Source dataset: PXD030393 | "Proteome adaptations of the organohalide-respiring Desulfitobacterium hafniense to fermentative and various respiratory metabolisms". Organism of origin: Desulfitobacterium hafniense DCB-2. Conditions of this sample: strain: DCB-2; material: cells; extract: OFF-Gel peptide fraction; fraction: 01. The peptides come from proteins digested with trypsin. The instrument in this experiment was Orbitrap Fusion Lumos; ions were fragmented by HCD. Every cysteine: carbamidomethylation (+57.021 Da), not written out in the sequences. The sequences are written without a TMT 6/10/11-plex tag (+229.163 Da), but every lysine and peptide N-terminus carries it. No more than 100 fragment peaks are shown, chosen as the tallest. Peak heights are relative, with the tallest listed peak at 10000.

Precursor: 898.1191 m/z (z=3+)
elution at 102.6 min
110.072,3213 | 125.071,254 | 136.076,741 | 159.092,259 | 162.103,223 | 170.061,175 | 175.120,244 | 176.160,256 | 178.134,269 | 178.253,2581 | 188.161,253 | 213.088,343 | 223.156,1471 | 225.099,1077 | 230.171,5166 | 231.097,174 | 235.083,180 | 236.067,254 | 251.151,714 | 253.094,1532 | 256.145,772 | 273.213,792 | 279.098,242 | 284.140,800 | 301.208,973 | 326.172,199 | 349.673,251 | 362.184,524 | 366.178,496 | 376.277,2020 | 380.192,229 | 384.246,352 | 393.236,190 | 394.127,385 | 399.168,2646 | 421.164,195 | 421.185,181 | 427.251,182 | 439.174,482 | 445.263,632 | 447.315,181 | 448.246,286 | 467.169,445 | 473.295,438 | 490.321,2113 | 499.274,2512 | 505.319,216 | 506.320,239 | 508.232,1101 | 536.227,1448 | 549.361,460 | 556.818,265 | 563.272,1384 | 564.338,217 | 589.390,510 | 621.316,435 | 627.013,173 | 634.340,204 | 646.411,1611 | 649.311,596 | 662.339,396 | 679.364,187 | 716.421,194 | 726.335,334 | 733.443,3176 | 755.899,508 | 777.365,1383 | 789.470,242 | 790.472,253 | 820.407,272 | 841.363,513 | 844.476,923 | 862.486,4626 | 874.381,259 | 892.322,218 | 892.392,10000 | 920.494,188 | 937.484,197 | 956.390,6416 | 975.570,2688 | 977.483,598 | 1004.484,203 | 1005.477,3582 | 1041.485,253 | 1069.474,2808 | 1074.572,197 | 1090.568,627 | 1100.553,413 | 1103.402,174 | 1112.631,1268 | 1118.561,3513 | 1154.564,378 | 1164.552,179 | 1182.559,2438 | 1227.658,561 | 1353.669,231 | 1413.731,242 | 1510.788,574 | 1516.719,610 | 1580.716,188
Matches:
1. AM[Oxidation]DYDDILPWDHIESGVNK - 99%
Modified residues: oxidation on M2
Precursor mass error: +3.7 ppm
Bonds covered: 18 of 18
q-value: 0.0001
From protein: Radical SAM domain protein (Dhaf_4341, B8FUS6)
Residues: 559-577
Taxon: Desulfitobacterium hafniense
Annotation:
110.07 → Imm-H
136.08 → Imm-Y
159.09 → Imm-W
223.16 → int HI-CO
225.10 → int DH-CO
230.17 → whole tag
251.15 → int HI
253.09 → int DH
256.15 → int PW-CO
273.21 → a(1)
279.10 → int DY
284.14 → int PW
301.21 → b(1)
362.18 → int HIE-H2O
366.18 → int DHI
376.28 → y(1)
380.19 → int HIE
384.25 → b(2)-CH4SO
394.13 → int DYD
399.17 → int PWD
439.17 → int WDH
448.25 → b(2)
473.30 → y(2)-NH3
490.32 → y(2)
499.27 → b(3)-CH4SO
536.23 → int PWDH
556.82 → y(8)^2
563.27 → b(3)
589.39 → y(3)
646.41 → y(4)
649.31 → int PWDHI
662.34 → b(4)-CH4SO
716.42 → y(5)-NH3
726.34 → b(4)
733.44 → y(5)
755.90 → y(11)^2
777.37 → b(5)-CH4SO
841.36 → b(5)
844.48 → y(6)-H2O
862.49 → y(6)
892.39 → b(6)-CH4SO
956.39 → b(6)
975.57 → y(7)
1005.48 → b(7)-CH4SO
1041.49 → a(7)
1069.47 → b(7)
1112.63 → y(8)
1118.56 → b(8)-CH4SO
1154.56 → a(8)
1164.55 → b(8)-H2O
1182.56 → b(8)
1227.66 → y(9)
1413.73 → y(10)
1510.79 → y(11)
1516.72 → b(11)-CH4SO
1580.72 → b(11)